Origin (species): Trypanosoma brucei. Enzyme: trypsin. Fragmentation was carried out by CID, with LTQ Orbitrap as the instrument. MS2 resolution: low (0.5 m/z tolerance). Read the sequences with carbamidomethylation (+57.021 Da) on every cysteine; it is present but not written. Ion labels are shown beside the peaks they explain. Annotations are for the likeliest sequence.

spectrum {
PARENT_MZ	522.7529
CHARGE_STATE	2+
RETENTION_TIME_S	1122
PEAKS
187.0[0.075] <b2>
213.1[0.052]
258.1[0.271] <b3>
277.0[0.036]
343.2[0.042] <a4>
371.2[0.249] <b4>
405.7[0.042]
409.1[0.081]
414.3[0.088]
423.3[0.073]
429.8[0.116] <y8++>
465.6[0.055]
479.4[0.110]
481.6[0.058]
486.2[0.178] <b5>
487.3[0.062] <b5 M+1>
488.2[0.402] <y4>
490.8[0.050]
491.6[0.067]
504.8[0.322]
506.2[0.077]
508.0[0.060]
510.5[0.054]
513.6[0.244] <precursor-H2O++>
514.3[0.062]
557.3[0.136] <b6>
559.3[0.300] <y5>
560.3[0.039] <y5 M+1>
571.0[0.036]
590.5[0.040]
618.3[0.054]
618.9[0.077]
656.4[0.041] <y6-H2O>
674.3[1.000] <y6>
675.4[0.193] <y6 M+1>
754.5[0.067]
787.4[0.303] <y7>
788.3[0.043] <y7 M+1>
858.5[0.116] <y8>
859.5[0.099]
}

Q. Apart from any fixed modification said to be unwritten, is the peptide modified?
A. None to report.

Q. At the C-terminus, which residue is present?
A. Arginine (R).

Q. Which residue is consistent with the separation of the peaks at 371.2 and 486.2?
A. A residue mass of 115.0, that of aspartate (D), matches the observed gap of 115.0.

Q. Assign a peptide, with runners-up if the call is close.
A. DAALDAPTDR (0.99)